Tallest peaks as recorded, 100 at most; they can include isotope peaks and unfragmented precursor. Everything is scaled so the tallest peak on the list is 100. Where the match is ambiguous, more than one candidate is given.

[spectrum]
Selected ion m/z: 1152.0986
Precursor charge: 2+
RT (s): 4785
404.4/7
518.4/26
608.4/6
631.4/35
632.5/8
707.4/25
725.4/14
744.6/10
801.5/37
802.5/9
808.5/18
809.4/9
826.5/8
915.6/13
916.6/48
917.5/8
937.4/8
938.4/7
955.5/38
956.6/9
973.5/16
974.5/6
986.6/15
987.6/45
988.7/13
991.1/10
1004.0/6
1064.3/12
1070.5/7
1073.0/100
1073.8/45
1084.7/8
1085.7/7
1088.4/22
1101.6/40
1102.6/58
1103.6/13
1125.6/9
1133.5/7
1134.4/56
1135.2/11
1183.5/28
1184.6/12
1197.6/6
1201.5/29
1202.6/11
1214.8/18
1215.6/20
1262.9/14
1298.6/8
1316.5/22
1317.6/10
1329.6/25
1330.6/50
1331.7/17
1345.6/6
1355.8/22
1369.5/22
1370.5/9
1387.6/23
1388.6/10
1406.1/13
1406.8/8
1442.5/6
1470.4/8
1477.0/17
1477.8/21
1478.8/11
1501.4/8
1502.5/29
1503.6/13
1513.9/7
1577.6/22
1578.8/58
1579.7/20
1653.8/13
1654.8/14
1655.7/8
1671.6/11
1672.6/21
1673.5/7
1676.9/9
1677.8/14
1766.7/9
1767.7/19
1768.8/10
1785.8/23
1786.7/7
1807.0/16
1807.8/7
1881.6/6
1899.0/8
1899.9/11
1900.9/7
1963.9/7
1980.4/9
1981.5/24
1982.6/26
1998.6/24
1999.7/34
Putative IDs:
- GTPQIEVTFDIDAN[+0.9840]GILNVSAK 0.90
PTMs: deamidation on N14 | Chemical formula: C101H163N25O36 | Matched intensity: 63% | Measured neutral mass: 2302.183 Da
Peaks accounted for: y4 404.4; y5 518.4; y6 631.4; y6 isotope 632.5; b7-H2O 707.4; b7 725.4; y7 744.6; y8 801.5; y8 isotope 802.5; b8-H2O 808.5; b8 826.5; y9 916.6; y9 isotope 917.5; b9-H2O 955.5; b9 973.5; b9 isotope 974.5; y10 987.6; y10 isotope 988.7; b10-H2O 1070.5; y20++ 1073.0; b10 1088.4; y11 1102.6; y11 isotope 1103.6; b11-H2O 1183.5; b11-H2O isotope 1184.6; y12-H2O 1197.6; b11 1201.5; b11 isotope 1202.6; y12 1215.6; b12-H2O 1298.6; b12 1316.5; b12 isotope 1317.6; y13 1330.6; y13 isotope 1331.7; b13-H2O 1369.5; b13-H2O isotope 1370.5; b13 1387.6; b13 isotope 1388.6; y14 1477.8; y14 isotope 1478.8; b14 1502.5; b14 isotope 1503.6; y15 1578.8; y15 isotope 1579.7; b16 1672.6; b16 isotope 1673.5; y16 1677.8; b17-H2O 1767.7; b17 1785.8; b17 isotope 1786.7; y17 1807.0; b18 1899.9; b18 isotope 1900.9

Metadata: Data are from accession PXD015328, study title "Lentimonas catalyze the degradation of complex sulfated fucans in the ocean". Experimental condition: organism: Lentimonas sp; material: cells; extract: soluble proteins, in-gel tryptic digest. Cleavage enzyme: trypsin. The instrument was LTQ Orbitrap, and the fragmentation method was CID. Fragment masses are of low resolution, good to about 0.5 m/z.